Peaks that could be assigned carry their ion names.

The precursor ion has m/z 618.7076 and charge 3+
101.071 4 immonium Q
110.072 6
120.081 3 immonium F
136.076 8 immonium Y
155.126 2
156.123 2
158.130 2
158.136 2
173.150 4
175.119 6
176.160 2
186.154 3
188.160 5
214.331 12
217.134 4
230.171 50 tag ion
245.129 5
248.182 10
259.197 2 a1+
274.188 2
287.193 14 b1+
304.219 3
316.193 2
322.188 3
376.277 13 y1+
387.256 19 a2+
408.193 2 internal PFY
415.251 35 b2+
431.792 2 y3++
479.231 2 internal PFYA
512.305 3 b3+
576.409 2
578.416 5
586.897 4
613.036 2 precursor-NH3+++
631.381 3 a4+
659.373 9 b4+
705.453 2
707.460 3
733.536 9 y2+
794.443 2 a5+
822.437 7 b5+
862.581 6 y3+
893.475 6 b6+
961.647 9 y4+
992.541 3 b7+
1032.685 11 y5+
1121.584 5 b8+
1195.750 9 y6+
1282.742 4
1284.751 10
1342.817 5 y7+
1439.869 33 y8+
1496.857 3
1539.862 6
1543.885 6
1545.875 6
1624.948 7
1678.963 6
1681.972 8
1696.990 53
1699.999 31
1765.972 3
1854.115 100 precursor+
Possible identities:
1. [TMT6plex]-GQPFYAVEK[TMT6plex]K[TMT6plex] 99%
Calculated mass: 1853.1020 Da
Mass error: -0.5 ppm
Explained intensity: 61%
Protein match: Lipoma-preferred partner (LPP, Q93052)
Residues: 453-462
Protein's organism: Homo sapiens
Order taken from the database: none

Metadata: Sampled organism(s): Homo sapiens. The proteins had been digested by trypsin. Run on Q Exactive HF-X. Charge deconvolution was applied to those fragments whose charge was readable.